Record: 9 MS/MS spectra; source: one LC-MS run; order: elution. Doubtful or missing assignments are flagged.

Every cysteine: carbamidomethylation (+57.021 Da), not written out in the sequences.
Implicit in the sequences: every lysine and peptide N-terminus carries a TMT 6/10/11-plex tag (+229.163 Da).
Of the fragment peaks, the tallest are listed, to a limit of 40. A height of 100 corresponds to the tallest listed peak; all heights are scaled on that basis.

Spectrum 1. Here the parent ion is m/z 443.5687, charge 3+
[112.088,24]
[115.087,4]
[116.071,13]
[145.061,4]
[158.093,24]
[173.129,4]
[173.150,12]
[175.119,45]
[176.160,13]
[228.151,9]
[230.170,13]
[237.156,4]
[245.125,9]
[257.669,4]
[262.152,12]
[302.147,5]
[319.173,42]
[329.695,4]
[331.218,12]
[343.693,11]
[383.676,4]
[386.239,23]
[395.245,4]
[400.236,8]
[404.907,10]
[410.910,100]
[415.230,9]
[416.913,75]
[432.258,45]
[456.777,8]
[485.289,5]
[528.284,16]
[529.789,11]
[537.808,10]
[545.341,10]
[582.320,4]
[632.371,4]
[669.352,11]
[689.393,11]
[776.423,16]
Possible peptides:
- S[Phospho]RSGSIIGSR 95%
Precursor error: +2.3 ppm | Bond coverage: 8 of 9 | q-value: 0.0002
Peak annotations: Imm-R-17 (112.088), int SG (145.061), y1-17 (158.093), y1 (175.119), b2-98^2 (228.151), tag ion (230.170), y2-17 (245.125), y2 (262.152), y3-17 (302.147), y3 (319.173), b5-98^2 (343.693), b5-18^2 (383.676), b6-98^2 (400.236), precursor-98^3 (410.910), y4-17 (415.230), y4 (432.258), b7-98^2 (456.777), b8-98^2 (485.289), y5 (545.341), y6 (632.371), y7 (689.393), y8 (776.423)

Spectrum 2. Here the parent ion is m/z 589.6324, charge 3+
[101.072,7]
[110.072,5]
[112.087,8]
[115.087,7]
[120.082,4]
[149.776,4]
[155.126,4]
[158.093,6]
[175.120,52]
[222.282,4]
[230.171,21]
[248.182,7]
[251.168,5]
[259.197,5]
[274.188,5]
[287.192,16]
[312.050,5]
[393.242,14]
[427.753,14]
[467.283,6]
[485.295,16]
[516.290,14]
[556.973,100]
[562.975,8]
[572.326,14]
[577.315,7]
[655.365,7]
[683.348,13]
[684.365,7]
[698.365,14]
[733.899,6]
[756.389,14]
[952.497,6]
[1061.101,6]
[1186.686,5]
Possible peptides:
- GPTSQDS[Phospho]IRNQVR 99%
Precursor error: +4.4 ppm | Bond coverage: 7 of 12 | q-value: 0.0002
Peak annotations: Imm-Q (101.072), Imm-R-17 (112.087), y1-17 (158.093), y1 (175.120), tag ion (230.171), a1 (259.197), y2 (274.188), b1 (287.192), y6^2 (393.242), y7-98^2 (427.753), b3-18 (467.283), b3 (485.295), y4 (516.290), precursor-98^3 (556.973), b4 (572.326), b9-98^2 (577.315), y5-17 (655.365), b11-98^2 (698.365)

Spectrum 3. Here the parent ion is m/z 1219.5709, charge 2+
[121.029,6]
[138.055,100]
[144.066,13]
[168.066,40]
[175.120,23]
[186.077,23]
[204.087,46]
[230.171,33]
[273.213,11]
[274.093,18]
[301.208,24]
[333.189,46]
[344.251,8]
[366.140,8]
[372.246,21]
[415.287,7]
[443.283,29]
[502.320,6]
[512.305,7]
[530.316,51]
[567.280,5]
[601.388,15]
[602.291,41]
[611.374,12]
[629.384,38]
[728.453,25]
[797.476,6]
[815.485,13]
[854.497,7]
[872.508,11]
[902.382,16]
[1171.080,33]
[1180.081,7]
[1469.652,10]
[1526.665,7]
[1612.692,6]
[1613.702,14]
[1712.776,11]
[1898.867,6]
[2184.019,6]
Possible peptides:
- AAASVVSGPPVASDCAS[Phospho]PGDSAR 98%
Precursor error: +5.1 ppm | Bond coverage: 11 of 22
Peak annotations: y1 (175.120), tag ion (230.171), a1 (273.213), b1 (301.208), y3 (333.189), a2 (344.251), b2 (372.246), a3 (415.287), b3 (443.283), a4 (502.320), b4-18 (512.305), b4 (530.316), int PPVASD (567.280), a5 (601.388), y6 (602.291), b5-18 (611.374), b5 (629.384), b6 (728.453), b7-18 (797.476), b7 (815.485), b8-18 (854.497), b8 (872.508), y9-98 (902.382)

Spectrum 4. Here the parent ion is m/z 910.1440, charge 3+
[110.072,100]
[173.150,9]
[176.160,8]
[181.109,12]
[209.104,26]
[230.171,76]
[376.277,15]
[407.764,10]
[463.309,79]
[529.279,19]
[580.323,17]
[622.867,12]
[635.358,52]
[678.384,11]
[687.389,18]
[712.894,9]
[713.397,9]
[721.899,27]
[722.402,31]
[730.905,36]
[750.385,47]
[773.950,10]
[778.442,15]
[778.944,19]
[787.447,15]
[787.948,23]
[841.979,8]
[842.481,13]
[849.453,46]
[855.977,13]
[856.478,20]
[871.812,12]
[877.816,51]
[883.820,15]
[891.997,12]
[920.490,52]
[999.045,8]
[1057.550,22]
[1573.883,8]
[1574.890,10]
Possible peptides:
- S[Phospho]AKSEESLTSLHAVDGDSK 65%
- SAKS[Phospho]EESLTSLHAVDGDSK 30%
Peak annotations, assuming the first: Imm-H (110.072), int HA-28 (181.109), int HA (209.104), tag ion (230.171), y1 (376.277), b4-98^2 (407.764), y2 (463.309), y8^2 (529.279), b7-98^2 (580.323), y4 (635.358), b9-98^2 (687.389), b10-98^2 (730.905), y5 (750.385), b11-98^2 (787.447), b11-98^2 M+1 (787.948), y6 (849.453), b12-98^2 (855.977), b12-98^2 M+1 (856.478), y7 (920.490), y8 (1057.550), b11-98 (1573.883), b11-98 M+1 (1574.890)

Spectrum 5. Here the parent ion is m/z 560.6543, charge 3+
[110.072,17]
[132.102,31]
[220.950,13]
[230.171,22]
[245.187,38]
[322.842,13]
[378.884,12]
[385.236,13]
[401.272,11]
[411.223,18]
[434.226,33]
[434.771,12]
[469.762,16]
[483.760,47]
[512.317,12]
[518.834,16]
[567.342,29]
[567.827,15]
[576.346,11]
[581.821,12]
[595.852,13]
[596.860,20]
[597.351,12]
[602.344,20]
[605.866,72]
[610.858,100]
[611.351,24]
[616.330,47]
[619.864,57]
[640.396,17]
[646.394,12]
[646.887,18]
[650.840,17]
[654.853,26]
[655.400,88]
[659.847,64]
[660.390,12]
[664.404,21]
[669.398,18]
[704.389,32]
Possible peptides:
- GRS[Phospho]TRVPVSSVLI 85%
- GRST[Phospho]RVPVSSVLI 15%
Precursor error: +4.6 ppm | Bond coverage: 5 of 12 | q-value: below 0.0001
Peak annotations, assuming the first: y1 (132.102), tag ion (230.171), y2 (245.187), b5-98^2 (385.236), b5^2 (434.226), b6-98^2 (434.771), b6^2 (483.760), b3-98 (512.317), b9-98^2 (576.346), b8^2 (581.821), b9-18^2 (616.330), b10-98^2 (619.864), b10-18^2 (659.847), b11-98^2 (669.398)

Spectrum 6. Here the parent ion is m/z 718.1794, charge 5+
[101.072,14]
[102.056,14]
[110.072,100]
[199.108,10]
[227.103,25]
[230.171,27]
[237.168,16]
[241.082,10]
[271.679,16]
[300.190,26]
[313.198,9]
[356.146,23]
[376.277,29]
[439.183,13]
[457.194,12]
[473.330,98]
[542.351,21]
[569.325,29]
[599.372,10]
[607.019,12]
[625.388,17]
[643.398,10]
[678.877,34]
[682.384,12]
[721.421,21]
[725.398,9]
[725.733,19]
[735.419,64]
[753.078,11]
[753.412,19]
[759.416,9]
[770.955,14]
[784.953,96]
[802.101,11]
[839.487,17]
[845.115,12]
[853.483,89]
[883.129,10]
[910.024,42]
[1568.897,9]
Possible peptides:
- VSIQSRPGSSQLVHIPEETQENISTS[Phospho]PK 90%
Precursor error: +4.5 ppm | Bond coverage: 9 of 27 | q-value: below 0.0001
Peak annotations: Imm-Q (101.072), Imm-E (102.056), Imm-H (110.072), int PE-28 (199.108), int PE (227.103), tag ion (230.171), y2^2 (237.168), y3-98^2 (271.679), int PEE (356.146), y1 (376.277), int PEET (457.194), y2 (473.330), y3-98 (542.351), b14^3 (569.325), b15^3 (607.019), y4-98 (643.398), b11^2 (678.877), b17^3 (682.384), b18^3 (725.398), b18^3 M+1 (725.733), b12^2 (735.419), b13^2 (784.953), b14^2 (853.483), b15^2 (910.024), b13 (1568.897)

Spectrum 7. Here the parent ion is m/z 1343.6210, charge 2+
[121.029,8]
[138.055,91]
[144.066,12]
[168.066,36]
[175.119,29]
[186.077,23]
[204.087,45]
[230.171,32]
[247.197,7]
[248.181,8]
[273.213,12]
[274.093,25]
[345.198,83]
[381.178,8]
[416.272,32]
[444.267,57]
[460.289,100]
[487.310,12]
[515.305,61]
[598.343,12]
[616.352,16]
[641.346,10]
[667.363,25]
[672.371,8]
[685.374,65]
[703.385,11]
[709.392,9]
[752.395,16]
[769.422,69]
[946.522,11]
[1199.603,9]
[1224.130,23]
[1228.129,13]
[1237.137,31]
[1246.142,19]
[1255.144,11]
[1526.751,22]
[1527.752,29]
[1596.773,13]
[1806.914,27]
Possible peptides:
- DVATS[Phospho]PIS[Phospho]PTENNTTPPDALTR 95%
Precursor error: +5.0 ppm | Bond coverage: 10 of 21 | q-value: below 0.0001
Peak annotations: y1 (175.119), tag ion (230.171), b1 (345.198), int PPDA (381.178), a2 (416.272), b2 (444.267), y4 (460.289), a3 (487.310), b3 (515.305), b4-18 (598.343), b4 (616.352), y6 (672.371), b5-98 (685.374), y7-17 (752.395), y7 (769.422), y11 (1199.603), y14 (1526.751), y14 M+1 (1527.752)

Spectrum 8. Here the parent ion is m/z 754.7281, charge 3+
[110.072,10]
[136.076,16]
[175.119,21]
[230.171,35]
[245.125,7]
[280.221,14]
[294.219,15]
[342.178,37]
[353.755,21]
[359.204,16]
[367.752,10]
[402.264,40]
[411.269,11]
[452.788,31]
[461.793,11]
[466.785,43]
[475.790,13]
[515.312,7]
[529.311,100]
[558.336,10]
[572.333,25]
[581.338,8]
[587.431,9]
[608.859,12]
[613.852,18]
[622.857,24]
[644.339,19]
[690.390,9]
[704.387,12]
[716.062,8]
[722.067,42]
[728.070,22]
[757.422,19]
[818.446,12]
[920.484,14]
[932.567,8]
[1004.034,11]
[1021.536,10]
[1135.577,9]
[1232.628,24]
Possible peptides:
- KFS[Phospho]EPNTYIDGLPSR 99%
Precursor error: +5.6 ppm | Bond coverage: 11 of 14
Peak annotations: Imm-Y (136.076), y1 (175.119), tag ion (230.171), y2-17 (245.125), b1^2 (294.219), y3-17 (342.178), y3 (359.204), b2^2 (367.752), b3-98^2 (402.264), b4-98^2 (466.785), b5-98^2 (515.312), y5 (529.311), b6-98^2 (572.333), b1 (587.431), b7-98^2 (622.857), y6 (644.339), b8-98^2 (704.387), precursor-98^3 (722.067), y7 (757.422), b10-98^2 (818.446), y8 (920.484), b4-98 (932.567), y9 (1021.536), y10 (1135.577), y11 (1232.628)

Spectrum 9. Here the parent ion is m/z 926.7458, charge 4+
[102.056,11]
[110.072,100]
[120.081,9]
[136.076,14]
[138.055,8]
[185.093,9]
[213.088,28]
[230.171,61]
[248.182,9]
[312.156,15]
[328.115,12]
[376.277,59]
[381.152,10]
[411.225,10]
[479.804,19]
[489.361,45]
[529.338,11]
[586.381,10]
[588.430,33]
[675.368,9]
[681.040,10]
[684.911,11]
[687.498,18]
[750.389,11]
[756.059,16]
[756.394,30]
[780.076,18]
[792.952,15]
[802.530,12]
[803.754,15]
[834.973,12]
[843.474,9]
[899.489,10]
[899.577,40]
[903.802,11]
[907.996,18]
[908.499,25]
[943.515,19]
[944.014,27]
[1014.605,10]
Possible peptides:
- IKEEVLS[Phospho]ESETEAHQDAAALDPDVVIK 85%
- IKEEVLSES[Phospho]ETEAHQDAAALDPDVVIK 10%
Precursor error: +8.8 ppm | Bond coverage: 9 of 26
Peak annotations, assuming the first: Imm-E (102.056), Imm-H (110.072), int DP-28 (185.093), int DP (213.088), tag ion (230.171), int PDV (312.156), int DPD (328.115), y1 (376.277), int HQD (381.152), int PDVV (411.225), b4^2 (479.804), y2 (489.361), b5^2 (529.338), y3 (588.430), b8-98^2 (684.911), y4 (687.498), b10-98^2 (792.952), y5 (802.530), b11-98^2 (843.474), y6 (899.577), b12-98^2 (907.996), b12-98^2 M+1 (908.499), b13-98^2 (943.515), b13-98^2 M+1 (944.014), y7 (1014.605)

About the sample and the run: The sample was prepared from Mus musculus. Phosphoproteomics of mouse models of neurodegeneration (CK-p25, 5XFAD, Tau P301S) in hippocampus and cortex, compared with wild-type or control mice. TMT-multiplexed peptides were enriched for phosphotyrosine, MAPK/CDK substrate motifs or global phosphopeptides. Experimental condition: method: TMT labelled, phosphopeptide enrichment, LC-MS/MS. The protease here was trypsin. Fragmented using HCD.